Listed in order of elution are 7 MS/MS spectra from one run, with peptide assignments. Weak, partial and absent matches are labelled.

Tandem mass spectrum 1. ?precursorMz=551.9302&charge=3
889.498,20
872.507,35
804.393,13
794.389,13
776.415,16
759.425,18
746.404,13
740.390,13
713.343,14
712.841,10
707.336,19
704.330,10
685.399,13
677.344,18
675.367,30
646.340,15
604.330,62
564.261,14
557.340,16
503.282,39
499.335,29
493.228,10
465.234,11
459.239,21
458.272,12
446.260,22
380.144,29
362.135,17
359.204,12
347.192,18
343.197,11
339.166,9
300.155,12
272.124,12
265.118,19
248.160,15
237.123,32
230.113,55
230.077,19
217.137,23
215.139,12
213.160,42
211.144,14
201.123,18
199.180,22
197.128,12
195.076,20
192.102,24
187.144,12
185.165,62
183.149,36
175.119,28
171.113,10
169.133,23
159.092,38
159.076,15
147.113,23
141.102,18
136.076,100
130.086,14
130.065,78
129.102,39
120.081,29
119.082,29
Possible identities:
1. YTDLWN[Deamidated]NAATGPTTK [possible, 45%]
2. YTDLWNN[Deamidated]AATGPTTK [possible, 45%]
Annotated peaks under the best match:
* 147.113 = y1
* 248.160 = y2
* 446.260 = y4
* 503.282 = y5
* 604.330 = y6
* 675.367 = y7
* 746.404 = y8
* 265.118 = b2
* 380.144 = b3
* 493.228 = b4
* 129.102 = y1-H2O
* 130.086 = y1-NH3
* 362.135 = b3-H2O
* 237.123 = a2
* 465.234 = a4
* 230.113 = internal-ATG
* 300.155 = internal-PTT
* 136.076 = Y immonium
* 159.092 = W immonium

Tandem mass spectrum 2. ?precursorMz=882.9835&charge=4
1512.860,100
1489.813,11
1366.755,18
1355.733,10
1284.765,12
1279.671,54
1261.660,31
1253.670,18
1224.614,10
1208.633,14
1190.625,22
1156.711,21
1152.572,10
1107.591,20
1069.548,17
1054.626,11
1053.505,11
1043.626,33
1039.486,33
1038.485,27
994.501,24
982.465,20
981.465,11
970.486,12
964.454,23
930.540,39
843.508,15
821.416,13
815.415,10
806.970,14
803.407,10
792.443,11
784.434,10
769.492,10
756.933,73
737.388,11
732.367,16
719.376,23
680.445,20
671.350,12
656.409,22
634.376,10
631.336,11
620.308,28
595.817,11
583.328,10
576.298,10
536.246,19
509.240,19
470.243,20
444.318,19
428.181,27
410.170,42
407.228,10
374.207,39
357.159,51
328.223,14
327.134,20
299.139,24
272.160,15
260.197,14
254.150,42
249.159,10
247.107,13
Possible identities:
1. IITMPHVSDITAPIYYTVPMQLLSYHVALIK picked at isotope +1 [confident, 99%]
PTMs: none
Annotated peaks:
* 260.197 = y2
* 444.318 = y4
* 680.445 = y6
* 843.508 = y7
* 930.540 = y8
* 1043.626 = y9
* 1156.711 = y10
* 1284.765 = y11
* 1512.860 = y13
* 756.933 = y13^2+
* 328.223 = b3
* 792.443 = b7
* 994.501 = b9
* 1107.591 = b10
* 1208.633 = b11
* 1279.671 = b12
* 1489.813 = b14
* 634.376 = y11-NH3^2+
* 1190.625 = b11-H2O
* 595.817 = b11-H2O^2+
* 1261.660 = b12-H2O
* 631.336 = b12-H2O^2+
* 299.139 = internal-YY-CO
* 327.134 = internal-YY
* 357.159 = internal-PMQ
* 374.207 = internal-PIY
* 410.170 = internal-YYT-H2O
* 428.181 = internal-YYT
* 470.243 = internal-PMQL
* 536.246 = internal-PHVSD
* 583.328 = internal-PMQLL
* 737.388 = internal-PIYYTV

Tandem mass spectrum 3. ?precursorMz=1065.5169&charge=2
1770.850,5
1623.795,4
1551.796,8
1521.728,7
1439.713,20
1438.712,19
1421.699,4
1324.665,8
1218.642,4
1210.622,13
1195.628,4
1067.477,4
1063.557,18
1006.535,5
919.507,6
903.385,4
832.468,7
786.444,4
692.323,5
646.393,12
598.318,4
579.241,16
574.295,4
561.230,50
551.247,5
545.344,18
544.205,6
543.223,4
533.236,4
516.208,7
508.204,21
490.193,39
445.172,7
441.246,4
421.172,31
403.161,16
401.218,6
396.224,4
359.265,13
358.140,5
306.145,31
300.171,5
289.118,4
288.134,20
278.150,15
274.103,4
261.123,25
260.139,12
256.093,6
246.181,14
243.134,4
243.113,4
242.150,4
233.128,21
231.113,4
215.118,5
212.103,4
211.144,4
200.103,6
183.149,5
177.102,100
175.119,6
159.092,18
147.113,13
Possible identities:
1. [Carbamidomethyl]-FTDSAINNFGSSWTWLVK [likely, 75%]
Annotated peaks:
* 147.113 = y1
* 246.181 = y2
* 359.265 = y3
* 545.344 = y4
* 646.393 = y5
* 832.468 = y6
* 919.507 = y7
* 1006.535 = y8
* 1063.557 = y9
* 1210.622 = y10
* 1324.665 = y11
* 1438.712 = y12
* 1551.796 = y13
* 306.145 = b2
* 421.172 = b3
* 508.204 = b4
* 579.241 = b5
* 692.323 = b6
* 1067.477 = b9
* 288.134 = b2-H2O
* 403.161 = b3-H2O
* 490.193 = b4-H2O
* 561.230 = b5-H2O
* 903.385 = b8-NH3
* 177.102 = a1
* 278.150 = a2
* 551.247 = a5
* 256.093 = internal-DSA-H2O
* 274.103 = internal-DSA
* 300.171 = internal-WL
* 401.218 = internal-TWL
* 159.092 = W immonium
* 1439.713 = y12 isotope

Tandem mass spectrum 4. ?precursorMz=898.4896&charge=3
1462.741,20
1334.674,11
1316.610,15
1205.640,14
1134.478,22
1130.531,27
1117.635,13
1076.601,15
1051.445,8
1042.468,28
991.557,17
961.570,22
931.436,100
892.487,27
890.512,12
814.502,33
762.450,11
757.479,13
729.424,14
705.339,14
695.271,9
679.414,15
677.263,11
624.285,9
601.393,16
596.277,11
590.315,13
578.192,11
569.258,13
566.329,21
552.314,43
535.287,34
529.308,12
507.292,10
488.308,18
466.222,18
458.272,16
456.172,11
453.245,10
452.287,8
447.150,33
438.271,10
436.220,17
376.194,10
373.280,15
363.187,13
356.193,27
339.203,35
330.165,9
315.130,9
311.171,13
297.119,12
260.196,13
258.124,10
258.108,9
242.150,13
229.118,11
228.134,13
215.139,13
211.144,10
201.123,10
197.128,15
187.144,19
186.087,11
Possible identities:
1. LGANPVPIQLNIGAEEDFGGVIDLIK picked at isotope +1 [confident, 99%]
PTMs: none
Annotated peaks:
* 260.196 = y2
* 373.280 = y3
* 187.144 = y3^2+
* 488.308 = y4
* 601.393 = y5
* 757.479 = y7
* 814.502 = y8
* 961.570 = y9
* 1076.601 = y10
* 1205.640 = y11
* 1334.674 = y12
* 1462.741 = y14
* 242.150 = b3
* 356.193 = b4
* 453.245 = b5
* 552.314 = b6
* 762.450 = b8
* 890.512 = b9
* 1117.635 = b11
* 436.220 = b5-NH3
* 535.287 = b6-NH3
* 892.487 = p-NH3^3+
* 258.108 = internal-GAE
* 311.171 = internal-NPV
* 339.203 = internal-PIQ
* 438.271 = internal-VPIQ
* 452.287 = internal-PIQL
* 566.329 = internal-PIQLN
* 679.414 = internal-PIQLNI

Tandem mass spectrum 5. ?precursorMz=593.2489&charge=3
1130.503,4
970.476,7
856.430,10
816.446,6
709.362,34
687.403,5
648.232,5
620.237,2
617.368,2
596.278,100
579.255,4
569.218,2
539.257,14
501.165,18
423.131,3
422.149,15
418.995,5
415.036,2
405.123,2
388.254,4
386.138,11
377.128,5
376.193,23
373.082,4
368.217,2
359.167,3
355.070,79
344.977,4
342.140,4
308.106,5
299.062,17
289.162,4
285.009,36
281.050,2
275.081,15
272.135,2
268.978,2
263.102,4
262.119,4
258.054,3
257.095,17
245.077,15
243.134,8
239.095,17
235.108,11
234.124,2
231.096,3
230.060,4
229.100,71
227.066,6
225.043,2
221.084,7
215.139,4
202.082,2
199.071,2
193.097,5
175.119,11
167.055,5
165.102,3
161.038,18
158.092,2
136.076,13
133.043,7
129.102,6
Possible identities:
1. C[Pyro-carbamidomethyl]IEDFC[Carbamidomethyl]NFLGYSNR [likely, 75%]
Annotated peaks:
* 175.119 = y1
* 289.162 = y2
* 376.193 = y3
* 539.257 = y4
* 596.278 = y5
* 709.362 = y6
* 856.430 = y7
* 970.476 = y8
* 1130.503 = y9
* 257.095 = b2
* 386.138 = b3
* 501.165 = b4
* 648.232 = b5
* 158.092 = y1-NH3
* 272.135 = y2-NH3
* 359.167 = y3-NH3
* 579.255 = y5-NH3
* 229.100 = a2
* 620.237 = a5
* 202.082 = internal-SN
* 215.139 = internal-IE-CO
* 227.066 = internal-ED-H2O
* 234.124 = internal-NF-CO
* 235.108 = internal-DF-CO
* 243.134 = internal-IE
* 245.077 = internal-ED
* 262.119 = internal-NF
* 263.102 = internal-DF
* 275.081 = internal-C[Carbamidomethyl]N
* 308.106 = internal-FC[Carbamidomethyl]
* 422.149 = internal-FC[Carbamidomethyl]N
* 423.131 = internal-DFC[Carbamidomethyl]
* 569.218 = internal-FC[Carbamidomethyl]NF
* 133.043 = C(cam) immonium
* 136.076 = Y immonium

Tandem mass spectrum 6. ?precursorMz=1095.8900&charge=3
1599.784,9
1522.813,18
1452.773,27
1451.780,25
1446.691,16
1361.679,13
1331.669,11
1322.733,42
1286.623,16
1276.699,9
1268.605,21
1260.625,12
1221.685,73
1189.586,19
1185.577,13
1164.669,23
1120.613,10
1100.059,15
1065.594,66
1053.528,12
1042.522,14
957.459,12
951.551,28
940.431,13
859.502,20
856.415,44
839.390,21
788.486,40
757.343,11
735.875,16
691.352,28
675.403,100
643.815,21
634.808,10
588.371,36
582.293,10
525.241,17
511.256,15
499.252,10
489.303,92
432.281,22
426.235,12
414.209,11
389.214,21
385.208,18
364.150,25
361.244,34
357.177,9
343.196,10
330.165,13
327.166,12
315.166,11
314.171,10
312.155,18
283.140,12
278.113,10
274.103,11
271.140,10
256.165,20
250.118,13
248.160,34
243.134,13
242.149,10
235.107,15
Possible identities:
1. AALENSGNVTLDTIAEYAETGVNYISVGALTK picked at isotope +1 [confident, 99%]
PTMs: none
Annotated peaks:
* 248.160 = y2
* 361.244 = y3
* 432.281 = y4
* 489.303 = y5
* 588.371 = y6
* 675.403 = y7
* 788.486 = y8
* 951.551 = y9
* 1065.594 = y10
* 1164.669 = y11
* 1221.685 = y12
* 1322.733 = y13
* 1451.780 = y14
* 1522.813 = y15
* 256.165 = b3
* 385.208 = b4
* 499.252 = b5
* 757.343 = b8
* 856.415 = b9
* 957.459 = b10
* 1185.577 = b12
* 1286.623 = b13
* 1599.784 = b16
* 839.390 = b9-NH3
* 940.431 = b10-NH3
* 1053.528 = b11-NH3
* 1268.605 = b13-H2O
* 235.107 = internal-YA
* 242.149 = internal-GAL
* 243.134 = internal-LE
* 250.118 = internal-NY-CO
* 271.140 = internal-GNV
* 278.113 = internal-NY
* 312.155 = internal-TLD-H2O
* 314.171 = internal-ALE
* 315.166 = internal-NVT
* 330.165 = internal-TLD
* 343.196 = internal-GALT
* 357.177 = internal-LEN
* 364.150 = internal-AEY
* 1452.773 = y14 isotope

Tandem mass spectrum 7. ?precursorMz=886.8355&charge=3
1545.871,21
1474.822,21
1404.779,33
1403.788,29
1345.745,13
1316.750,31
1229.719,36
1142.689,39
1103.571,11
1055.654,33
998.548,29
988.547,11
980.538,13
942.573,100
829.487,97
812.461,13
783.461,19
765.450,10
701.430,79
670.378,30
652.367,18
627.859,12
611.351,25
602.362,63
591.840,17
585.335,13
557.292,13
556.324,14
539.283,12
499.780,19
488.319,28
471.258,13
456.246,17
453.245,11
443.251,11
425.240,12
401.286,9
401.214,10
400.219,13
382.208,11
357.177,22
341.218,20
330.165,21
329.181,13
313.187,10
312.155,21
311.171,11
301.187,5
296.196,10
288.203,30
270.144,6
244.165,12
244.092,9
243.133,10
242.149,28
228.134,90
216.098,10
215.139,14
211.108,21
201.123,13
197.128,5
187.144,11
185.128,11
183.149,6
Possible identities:
1. VQLDTIISAGIAASSSSLLQVNSIIR picked at isotope +2 [confident, 99%]
PTMs: none
Annotated peaks:
* 288.203 = y2
* 401.286 = y3
* 488.319 = y4
* 602.362 = y5
* 701.430 = y6
* 829.487 = y7
* 942.573 = y8
* 1055.654 = y9
* 1142.689 = y10
* 1229.719 = y11
* 1316.750 = y12
* 1403.788 = y13
* 1474.822 = y14
* 1545.871 = y15
* 228.134 = b2
* 341.218 = b3
* 456.246 = b4
* 557.292 = b5
* 670.378 = b6
* 783.461 = b7
* 998.548 = b10
* 585.335 = y5-NH3
* 812.461 = y7-NH3
* 211.108 = b2-NH3
* 539.283 = b5-H2O
* 652.367 = b6-H2O
* 765.450 = b7-H2O
* 980.538 = b10-H2O
* 185.128 = internal-IA
* 187.144 = internal-TI-CO
* 197.128 = internal-TI-H2O
* 201.123 = internal-IS
* 215.139 = internal-TI
* 216.098 = internal-SAG
* 242.149 = internal-QL
* 312.155 = internal-LDT-H2O
* 313.187 = internal-AGIA
* 329.181 = internal-ISAG
* 330.165 = internal-LDT
* 357.177 = internal-QLD
* 443.251 = internal-LDTI

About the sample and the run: The sample comes from Aliivibrio salmonicida LFI1238. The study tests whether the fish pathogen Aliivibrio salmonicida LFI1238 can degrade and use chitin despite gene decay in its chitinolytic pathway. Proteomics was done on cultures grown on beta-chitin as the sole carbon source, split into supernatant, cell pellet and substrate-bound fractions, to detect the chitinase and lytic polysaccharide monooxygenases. Sample conditions: strain: LFI1238; medium: minimal medium with 1% beta-chitin as sole carbon source; time: mid-exponential phase. Digestion: trypsin. The instrument was Q Exactive, and the fragmentation method was HCD.